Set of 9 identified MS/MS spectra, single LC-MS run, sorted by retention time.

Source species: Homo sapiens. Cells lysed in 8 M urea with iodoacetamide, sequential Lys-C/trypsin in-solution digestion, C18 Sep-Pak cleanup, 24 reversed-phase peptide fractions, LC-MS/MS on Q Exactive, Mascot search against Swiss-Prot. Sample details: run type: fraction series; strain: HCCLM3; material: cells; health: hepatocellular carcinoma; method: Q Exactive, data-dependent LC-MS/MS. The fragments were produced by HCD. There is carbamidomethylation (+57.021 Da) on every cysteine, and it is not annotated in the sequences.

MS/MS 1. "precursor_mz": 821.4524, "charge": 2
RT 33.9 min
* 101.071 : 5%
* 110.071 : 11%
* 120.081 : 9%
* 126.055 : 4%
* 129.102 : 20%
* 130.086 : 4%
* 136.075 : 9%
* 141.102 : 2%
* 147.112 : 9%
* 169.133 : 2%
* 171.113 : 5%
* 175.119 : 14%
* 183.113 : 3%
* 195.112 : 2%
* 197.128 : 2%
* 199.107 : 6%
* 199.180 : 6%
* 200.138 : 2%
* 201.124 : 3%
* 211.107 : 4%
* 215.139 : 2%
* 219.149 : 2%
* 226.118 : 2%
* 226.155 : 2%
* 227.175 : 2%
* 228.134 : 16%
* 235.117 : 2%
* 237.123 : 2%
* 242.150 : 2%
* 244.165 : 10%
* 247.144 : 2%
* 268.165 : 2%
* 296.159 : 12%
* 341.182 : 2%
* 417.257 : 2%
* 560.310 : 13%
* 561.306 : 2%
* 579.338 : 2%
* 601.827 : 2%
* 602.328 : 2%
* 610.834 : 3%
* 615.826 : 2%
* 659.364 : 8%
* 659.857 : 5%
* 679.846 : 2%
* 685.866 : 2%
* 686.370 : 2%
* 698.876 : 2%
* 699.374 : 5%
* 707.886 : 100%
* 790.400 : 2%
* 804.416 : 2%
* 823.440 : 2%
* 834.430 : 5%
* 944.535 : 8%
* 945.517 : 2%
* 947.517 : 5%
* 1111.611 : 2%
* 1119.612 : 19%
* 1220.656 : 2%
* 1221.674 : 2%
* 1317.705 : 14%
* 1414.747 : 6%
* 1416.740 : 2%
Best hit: LNPPTPSIYLENKR - good, 90%
Modified residues: none | Calculated mass: 1640.8886 Da | Mass error: +1.0 ppm | Stretches of unproven order: L1-N2, P6-E11, N12-K13
Peak assignments:
  707.886 y12++
  1119.612 y9
  228.134 b2
  175.119 y1
  1317.705 y11
  560.310 y9++
  296.159 internal PPT
  136.075 Imm-Y
  659.364 y11++
  199.107 internal PT
  171.113 internal PT-CO
  699.374 y12-NH3++
  211.107 b2-NH3
  201.124 internal SI
  183.113 internal SI-H2O
  610.834 y10++
  195.112 internal PP
  417.257 y3
  698.876 y12-H2O++
  200.138 a2
  602.328 b6-H2O
  1220.656 y10
  601.827 y10-H2O++

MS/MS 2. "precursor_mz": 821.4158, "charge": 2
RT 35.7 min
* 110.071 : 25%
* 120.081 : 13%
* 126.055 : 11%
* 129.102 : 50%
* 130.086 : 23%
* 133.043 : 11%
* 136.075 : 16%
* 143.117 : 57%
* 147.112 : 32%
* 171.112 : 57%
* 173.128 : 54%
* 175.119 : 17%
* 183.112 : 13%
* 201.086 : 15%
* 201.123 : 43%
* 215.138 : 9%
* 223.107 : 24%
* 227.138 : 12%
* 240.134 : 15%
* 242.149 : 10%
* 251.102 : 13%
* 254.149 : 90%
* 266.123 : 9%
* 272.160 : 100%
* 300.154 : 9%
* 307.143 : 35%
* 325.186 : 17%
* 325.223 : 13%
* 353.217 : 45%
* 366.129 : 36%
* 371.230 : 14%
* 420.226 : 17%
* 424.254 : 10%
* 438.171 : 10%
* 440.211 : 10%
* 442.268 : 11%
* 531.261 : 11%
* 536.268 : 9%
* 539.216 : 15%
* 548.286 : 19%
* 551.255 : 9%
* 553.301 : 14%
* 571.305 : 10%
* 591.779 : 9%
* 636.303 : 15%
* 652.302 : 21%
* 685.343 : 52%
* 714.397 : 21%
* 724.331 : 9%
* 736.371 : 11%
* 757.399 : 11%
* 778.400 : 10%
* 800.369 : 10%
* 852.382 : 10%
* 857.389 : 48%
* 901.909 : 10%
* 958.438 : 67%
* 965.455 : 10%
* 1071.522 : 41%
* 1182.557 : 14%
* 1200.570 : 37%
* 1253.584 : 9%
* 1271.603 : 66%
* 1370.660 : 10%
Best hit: GITVAELTGDHQLCK - firm, 99%
Modified residues: only the fixed ones | Calculated mass: 1640.8192 Da | Mass error: -1.3 ppm | Species: Homo sapiens | Stretches of unproven order: G1-I2
Peak assignments:
  272.160 b3
  254.149 b3-H2O
  958.438 y8
  1271.603 y11
  143.117 a2
  171.112 b2
  173.128 internal TV-CO
  685.343 y5
  129.102 y1-H2O
  857.389 y7
  353.217 b4-H2O
  201.123 internal TV
  1071.522 y9
  1200.570 y10
  307.143 y2
  147.112 y1
  110.071 Imm-H
  130.086 y1-NH3
  548.286 y4
  420.226 y3
  201.086 internal AE
  636.303 y11++
  553.301 b6-H2O
  1182.557 y10-H2O
  371.230 b4
  183.112 internal TV-H2O
  531.261 y4-NH3
  133.043 Imm-C(cam)
  442.268 b5
  736.371 y13++
  1370.660 y12
  424.254 b5-H2O
  242.149 internal QL
  571.305 b6
  438.171 internal GDHQ
  800.369 y6
  215.138 internal IT
  1253.584 y11-H2O
  300.154 internal VAE
  536.268 y9++
  266.123 internal HQ
  591.779 y10-H2O++

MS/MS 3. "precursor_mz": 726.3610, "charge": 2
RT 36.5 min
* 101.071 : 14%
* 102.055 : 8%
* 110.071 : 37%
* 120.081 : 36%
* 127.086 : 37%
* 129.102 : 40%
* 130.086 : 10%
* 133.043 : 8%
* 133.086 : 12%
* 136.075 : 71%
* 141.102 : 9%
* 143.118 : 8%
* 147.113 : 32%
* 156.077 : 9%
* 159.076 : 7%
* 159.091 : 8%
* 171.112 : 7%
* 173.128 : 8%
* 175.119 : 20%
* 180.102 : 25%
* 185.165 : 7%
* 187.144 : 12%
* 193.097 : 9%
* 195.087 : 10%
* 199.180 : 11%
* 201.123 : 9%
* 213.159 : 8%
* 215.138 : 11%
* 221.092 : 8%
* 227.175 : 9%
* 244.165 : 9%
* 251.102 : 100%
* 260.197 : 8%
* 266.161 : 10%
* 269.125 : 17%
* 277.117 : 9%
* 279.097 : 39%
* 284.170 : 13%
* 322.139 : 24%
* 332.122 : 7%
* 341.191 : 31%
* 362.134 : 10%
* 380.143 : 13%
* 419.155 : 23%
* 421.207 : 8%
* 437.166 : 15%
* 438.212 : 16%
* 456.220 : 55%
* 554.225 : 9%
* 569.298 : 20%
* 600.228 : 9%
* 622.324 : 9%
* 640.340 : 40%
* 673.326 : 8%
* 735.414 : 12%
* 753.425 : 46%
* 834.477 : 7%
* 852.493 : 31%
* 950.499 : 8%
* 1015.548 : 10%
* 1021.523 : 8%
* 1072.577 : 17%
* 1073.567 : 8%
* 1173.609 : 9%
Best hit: DYTGYVLALN[Deamidated]GHK - firm, 99%
Modified residues: deamidation on N10 | Calculated mass: 1450.7092 Da | Mass error: -1.2 ppm | Species: Homo sapiens | Stretches of unproven order: D1-Y2
Peak assignments:
  251.102 a2
  136.075 Imm-Y
  456.220 y4
  753.425 y7
  129.102 y1-H2O
  640.340 y6
  279.097 b2
  110.071 Imm-H
  147.113 y1
  852.493 y8
  341.191 y3
  322.139 internal YTG
  419.155 b4-H2O
  569.298 y5
  1072.577 y10
  438.212 y4-H2O
  437.166 b4
  380.143 b3
  284.170 y2
  1015.548 y9
  130.086 y1-NH3
  266.161 y2-H2O
  362.134 b3-H2O
  195.087 internal GH
  193.097 internal GY-CO
  600.228 b5
  1173.609 y11
  421.207 internal TGYV
  213.159 internal VL
  221.092 internal GY
  159.076 internal TG
  185.165 internal VL-CO

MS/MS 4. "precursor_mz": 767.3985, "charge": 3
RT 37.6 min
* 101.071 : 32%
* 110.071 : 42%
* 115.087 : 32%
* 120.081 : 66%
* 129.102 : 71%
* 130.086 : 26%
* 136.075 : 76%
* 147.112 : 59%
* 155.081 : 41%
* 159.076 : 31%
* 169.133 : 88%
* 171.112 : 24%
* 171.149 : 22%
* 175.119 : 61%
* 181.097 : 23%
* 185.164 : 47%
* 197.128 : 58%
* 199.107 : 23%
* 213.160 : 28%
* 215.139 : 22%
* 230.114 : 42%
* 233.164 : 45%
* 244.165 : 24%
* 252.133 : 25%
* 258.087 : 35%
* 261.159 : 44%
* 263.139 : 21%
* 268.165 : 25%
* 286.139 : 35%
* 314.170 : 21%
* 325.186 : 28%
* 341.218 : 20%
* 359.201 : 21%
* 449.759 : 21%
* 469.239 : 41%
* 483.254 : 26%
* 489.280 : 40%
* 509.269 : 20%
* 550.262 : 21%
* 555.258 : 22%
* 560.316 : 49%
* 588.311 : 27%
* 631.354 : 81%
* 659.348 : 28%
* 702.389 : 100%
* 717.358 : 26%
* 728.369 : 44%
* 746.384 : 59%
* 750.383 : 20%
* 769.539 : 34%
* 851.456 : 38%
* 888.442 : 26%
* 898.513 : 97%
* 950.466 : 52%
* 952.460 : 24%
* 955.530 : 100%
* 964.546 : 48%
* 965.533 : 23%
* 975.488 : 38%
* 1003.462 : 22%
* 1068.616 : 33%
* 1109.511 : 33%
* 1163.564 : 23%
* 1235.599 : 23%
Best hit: SAAPPGPPAAASPCLGPVAAAGSGLR - firm, 99%
Modified residues: only the fixed ones | Calculated mass: 2299.1743 Da | Mass error: -0.3 ppm | Species: Homo sapiens | Stretches of unproven order: S1-A2, P4-A9, A10-S12, P13-C14, P17-V18, G22-L25
Peak assignments:
  702.389 y8
  955.530 y11
  898.513 y10
  631.354 y7
  175.119 y1
  746.384 b9
  560.316 y6
  728.369 b9-H2O
  230.114 b3
  489.280 y5
  975.488 b12
  1068.616 y12
  159.076 b2
  325.186 internal GPVA
  252.133 internal PPG
  268.165 internal LGP
  449.759 y10++

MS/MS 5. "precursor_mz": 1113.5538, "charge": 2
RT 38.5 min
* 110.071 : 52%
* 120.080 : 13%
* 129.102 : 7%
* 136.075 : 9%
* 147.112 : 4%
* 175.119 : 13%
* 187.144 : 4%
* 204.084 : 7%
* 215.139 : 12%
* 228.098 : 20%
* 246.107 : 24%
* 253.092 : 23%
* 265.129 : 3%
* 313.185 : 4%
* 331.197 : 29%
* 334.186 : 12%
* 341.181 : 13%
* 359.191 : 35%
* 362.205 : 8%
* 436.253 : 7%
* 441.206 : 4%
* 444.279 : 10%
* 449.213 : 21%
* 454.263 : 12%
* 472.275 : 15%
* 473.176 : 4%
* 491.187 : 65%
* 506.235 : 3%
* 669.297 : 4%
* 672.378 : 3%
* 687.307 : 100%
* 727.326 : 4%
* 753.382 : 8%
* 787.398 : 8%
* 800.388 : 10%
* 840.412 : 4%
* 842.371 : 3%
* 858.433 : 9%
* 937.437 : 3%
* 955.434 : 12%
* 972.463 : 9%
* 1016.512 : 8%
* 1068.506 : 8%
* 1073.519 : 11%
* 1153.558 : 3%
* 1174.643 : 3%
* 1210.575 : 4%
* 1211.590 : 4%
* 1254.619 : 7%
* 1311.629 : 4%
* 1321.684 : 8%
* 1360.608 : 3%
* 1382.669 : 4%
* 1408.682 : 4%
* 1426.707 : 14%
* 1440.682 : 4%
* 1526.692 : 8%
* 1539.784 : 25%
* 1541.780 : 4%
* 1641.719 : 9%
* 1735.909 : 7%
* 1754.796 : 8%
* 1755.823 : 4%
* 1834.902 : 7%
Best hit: STGLILDSGATHTTAIPVHDGY - firm, 99%
Modified residues: none | Calculated mass: 2225.0964 Da | Mass error: -1.5 ppm | Species: Homo sapiens | Stretches of unproven order: S1-G3, S8-G9, T14-A15, P17-V18, H19-Y22
Peak assignments:
  687.307 y6
  491.187 y4
  110.071 Imm-H
  359.191 b4
  331.197 a4
  1539.784 b16
  246.107 b3
  253.092 internal HD
  449.213 internal PVHD
  228.098 b3-H2O
  472.275 b5
  1426.707 b15
  341.181 b4-H2O
  334.186 internal PVH
  454.263 b5-H2O
  1073.519 y10
  800.388 y7
  444.279 a5
  1641.719 y16
  972.463 y9
  136.075 Imm-Y
  1754.796 y17
  1526.692 y15
  1016.512 b11
  1735.909 b18
  1254.619 b13
  1311.629 y12
  473.176 y4-H2O
  1382.669 y13
  441.206 internal THTT
  1408.682 b15-H2O
  1210.575 y11
  669.297 y6-H2O
  1153.558 b12
  506.235 internal PVHDG

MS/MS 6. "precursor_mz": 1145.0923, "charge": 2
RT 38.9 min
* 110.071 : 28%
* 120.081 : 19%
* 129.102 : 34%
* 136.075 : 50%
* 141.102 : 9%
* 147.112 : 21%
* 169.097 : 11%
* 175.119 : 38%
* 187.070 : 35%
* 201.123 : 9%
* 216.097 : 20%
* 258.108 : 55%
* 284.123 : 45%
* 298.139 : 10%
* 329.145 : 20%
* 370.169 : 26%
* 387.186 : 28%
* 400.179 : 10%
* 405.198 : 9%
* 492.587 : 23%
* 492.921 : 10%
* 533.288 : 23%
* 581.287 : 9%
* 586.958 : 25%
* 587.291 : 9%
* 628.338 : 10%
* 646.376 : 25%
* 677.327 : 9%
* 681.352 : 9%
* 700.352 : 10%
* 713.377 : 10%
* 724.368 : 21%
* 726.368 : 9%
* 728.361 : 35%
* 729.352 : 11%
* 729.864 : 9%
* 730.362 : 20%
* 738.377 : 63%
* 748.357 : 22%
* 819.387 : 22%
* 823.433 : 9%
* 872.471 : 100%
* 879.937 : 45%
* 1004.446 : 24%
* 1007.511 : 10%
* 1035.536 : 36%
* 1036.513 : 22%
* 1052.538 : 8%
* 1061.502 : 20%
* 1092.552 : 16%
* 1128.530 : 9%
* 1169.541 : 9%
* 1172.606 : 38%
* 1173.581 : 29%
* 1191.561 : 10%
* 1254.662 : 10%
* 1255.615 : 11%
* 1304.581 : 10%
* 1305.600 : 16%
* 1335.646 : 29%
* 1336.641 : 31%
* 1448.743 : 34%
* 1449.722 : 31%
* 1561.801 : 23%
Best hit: GEAAASQLILYHYPELKEEK - firm, 99%
Modified residues: none | Calculated mass: 2288.1689 Da | Mass error: +0.5 ppm | Species: Homo sapiens | Stretches of unproven order: G1-E2, S6-L8, P14-E15
Peak assignments:
  872.471 y7
  258.108 b3
  136.075 Imm-Y
  1172.606 y9
  1035.536 y8
  728.361 b8
  187.070 b2
  129.102 y1-H2O
  1448.743 y11
  1336.641 y10 M+1
  1335.646 y10
  110.071 Imm-H
  387.186 y3-H2O
  646.376 y5
  1561.801 y12
  533.288 y4
  147.112 y1
  329.145 b4
  216.097 internal SQ
  1007.511 b18++
  400.179 b5
  1254.662 b12
  700.352 b13-H2O++
  726.368 internal PELKEE
  823.433 b9-H2O
  405.198 y3

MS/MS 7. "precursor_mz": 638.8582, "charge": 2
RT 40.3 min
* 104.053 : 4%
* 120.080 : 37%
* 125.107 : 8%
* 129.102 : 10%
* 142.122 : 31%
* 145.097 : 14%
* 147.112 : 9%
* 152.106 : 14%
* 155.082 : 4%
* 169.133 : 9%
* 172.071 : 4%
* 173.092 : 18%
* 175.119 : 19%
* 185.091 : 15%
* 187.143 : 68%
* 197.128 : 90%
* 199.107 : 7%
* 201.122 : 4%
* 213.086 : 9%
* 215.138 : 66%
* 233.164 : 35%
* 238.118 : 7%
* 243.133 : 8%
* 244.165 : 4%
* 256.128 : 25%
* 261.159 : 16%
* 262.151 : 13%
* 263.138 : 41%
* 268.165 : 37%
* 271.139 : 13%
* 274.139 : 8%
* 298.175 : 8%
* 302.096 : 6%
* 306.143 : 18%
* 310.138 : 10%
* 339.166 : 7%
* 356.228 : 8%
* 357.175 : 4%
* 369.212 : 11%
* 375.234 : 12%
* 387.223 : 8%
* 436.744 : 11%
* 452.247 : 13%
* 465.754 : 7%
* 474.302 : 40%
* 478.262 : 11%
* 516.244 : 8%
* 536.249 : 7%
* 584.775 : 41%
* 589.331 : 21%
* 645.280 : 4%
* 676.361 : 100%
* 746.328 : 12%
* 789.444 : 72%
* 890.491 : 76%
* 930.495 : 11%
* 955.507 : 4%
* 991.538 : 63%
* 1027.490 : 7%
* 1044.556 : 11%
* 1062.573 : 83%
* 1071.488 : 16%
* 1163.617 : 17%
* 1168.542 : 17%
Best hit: LTATTLSDVLSR - firm, 99%
Modified residues: none | Calculated mass: 1275.7034 Da | Mass error: -1.2 ppm | Species: Homo sapiens | Stretches of unproven order: none
Peak assignments:
  676.361 y6
  197.128 b2-H2O
  1062.573 y10
  890.491 y8
  789.444 y7
  187.143 a2
  215.138 b2
  991.538 y9
  474.302 y4
  268.165 b3-H2O
  256.128 internal TAT-H2O
  589.331 y5
  175.119 y1
  173.092 internal TA
  1163.617 y11
  145.097 internal TA-CO
  262.151 y2
  375.234 y3
  369.212 b4-H2O
  1044.556 y10-H2O
  436.744 y8-H2O++
  387.223 b4
  274.139 internal TAT
  201.122 internal LS
  155.082 internal TA-H2O

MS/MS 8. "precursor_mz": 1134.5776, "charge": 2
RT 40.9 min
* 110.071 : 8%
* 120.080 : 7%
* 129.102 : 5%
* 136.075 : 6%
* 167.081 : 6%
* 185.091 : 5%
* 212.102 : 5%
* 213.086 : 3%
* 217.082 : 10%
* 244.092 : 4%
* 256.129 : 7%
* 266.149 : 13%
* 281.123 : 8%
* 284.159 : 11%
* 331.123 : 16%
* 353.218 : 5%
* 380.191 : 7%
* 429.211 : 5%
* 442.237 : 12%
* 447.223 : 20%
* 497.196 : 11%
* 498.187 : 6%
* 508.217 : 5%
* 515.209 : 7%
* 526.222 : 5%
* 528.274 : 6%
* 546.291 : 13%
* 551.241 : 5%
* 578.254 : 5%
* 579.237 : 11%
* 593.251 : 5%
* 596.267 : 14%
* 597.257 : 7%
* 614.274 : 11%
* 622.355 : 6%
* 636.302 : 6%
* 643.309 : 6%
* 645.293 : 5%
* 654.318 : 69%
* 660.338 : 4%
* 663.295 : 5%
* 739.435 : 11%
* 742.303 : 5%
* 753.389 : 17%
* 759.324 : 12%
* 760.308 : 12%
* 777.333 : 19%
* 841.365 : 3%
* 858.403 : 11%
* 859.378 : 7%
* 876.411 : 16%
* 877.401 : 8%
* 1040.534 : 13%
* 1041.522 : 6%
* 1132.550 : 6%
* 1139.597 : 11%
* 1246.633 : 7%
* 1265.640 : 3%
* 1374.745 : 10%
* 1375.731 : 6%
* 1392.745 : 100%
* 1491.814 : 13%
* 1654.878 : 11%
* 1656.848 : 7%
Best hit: SENPSVYVPGVVSTVVPDSAHK - firm, 99%
Modified residues: none | Calculated mass: 2267.1434 Da | Mass error: -1.2 ppm | Species: Homo sapiens | Stretches of unproven order: S1-E2, P4-S5, P9-V11, S13-V15, P17-D18, S19-K22
Peak assignments:
  1392.745 y14
  654.318 y6
  447.223 internal PSVY
  777.333 b7
  753.389 y7
  331.123 b3
  876.411 b8
  596.267 b6-H2O
  546.291 internal PSVYV
  266.149 internal PSV-H2O
  1491.814 y15
  1040.534 y10
  759.324 b7-H2O
  442.237 y4
  760.308 b7-NH3
  497.196 b5-H2O
  1139.597 y11
  858.403 b8-H2O
  284.159 internal PSV
  1654.878 y16
  614.274 b6
  217.082 b2
  1374.745 y14-H2O
  110.071 Imm-H
  597.257 b6-NH3
  515.209 b5
  859.378 b8-NH3
  136.075 Imm-Y
  167.081 internal PS-H2O
  498.187 b5-NH3
  1375.731 y14-NH3
  636.302 y6-H2O
  508.217 internal PDSAH
  212.102 internal NP
  129.102 y1-H2O
  185.091 internal PS
  353.218 internal VPGV
  244.092 internal EN
  213.086 internal PD

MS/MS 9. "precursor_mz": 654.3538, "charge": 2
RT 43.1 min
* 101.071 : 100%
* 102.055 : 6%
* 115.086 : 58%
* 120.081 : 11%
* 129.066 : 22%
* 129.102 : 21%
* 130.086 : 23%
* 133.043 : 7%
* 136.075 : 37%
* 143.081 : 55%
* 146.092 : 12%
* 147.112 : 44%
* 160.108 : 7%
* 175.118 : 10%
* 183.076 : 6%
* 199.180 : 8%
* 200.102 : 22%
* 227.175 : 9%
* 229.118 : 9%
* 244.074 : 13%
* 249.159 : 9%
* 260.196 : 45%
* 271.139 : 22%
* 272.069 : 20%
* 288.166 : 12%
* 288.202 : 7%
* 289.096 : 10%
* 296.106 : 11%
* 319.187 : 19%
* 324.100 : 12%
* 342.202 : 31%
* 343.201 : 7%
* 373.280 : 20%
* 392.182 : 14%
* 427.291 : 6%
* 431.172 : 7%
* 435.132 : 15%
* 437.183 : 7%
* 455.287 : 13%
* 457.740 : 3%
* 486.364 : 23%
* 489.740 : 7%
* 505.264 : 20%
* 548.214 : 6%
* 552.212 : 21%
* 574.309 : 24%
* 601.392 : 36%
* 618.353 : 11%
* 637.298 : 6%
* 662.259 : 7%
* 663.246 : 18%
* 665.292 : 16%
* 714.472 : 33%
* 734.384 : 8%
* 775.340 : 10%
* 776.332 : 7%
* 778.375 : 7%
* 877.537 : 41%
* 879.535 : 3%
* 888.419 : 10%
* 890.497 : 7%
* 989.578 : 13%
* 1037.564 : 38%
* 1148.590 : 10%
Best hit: AAQCYIDLIIK - firm, 99%
Modified residues: only the fixed ones | Calculated mass: 1306.6955 Da | Mass error: -1.9 ppm | Species: Homo sapiens | Stretches of unproven order: none
Peak assignments:
  101.071 Imm-Q
  115.086 a2
  143.081 b2
  260.196 y2
  147.112 y1
  877.537 y7
  1037.564 y8
  136.075 Imm-Y
  601.392 y5
  714.472 y6
  342.202 internal IDL
  574.309 y9-H2O++
  486.364 y4
  130.086 y1-NH3
  271.139 b3
  200.102 internal AQ
  552.212 internal CYID
  129.102 y1-H2O
  505.264 internal YIDL
  373.280 y3
  392.182 internal YID
  455.287 internal IDLI
  324.100 internal CY
  296.106 internal CY-CO
  1148.590 y9-NH3
  289.096 internal QC
  227.175 internal LI
  229.118 internal ID
  199.180 internal LI-CO
  437.183 internal CYI
  431.172 b4
  133.043 Imm-C(cam)